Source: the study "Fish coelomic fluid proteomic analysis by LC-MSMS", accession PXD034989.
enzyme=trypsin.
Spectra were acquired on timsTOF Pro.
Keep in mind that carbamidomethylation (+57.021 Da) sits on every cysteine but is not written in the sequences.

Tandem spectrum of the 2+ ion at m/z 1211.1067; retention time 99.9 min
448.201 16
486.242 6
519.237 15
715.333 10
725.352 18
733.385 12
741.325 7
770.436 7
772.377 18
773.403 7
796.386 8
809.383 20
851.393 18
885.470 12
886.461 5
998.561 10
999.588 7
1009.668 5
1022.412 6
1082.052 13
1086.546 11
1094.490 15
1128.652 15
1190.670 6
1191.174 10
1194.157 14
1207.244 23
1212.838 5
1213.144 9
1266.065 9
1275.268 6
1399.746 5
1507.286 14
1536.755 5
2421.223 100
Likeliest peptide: DPEGLFLLDNIVAQYTIAEDGK
Estimated confidence: 0.60
Precursor neutral mass: 2420.199 Da
Fragment ions: 448.201: y4; 519.237: y5; 733.385: y7; 1536.755: y14; 772.377: b7; 885.470: b8; 2421.223: parent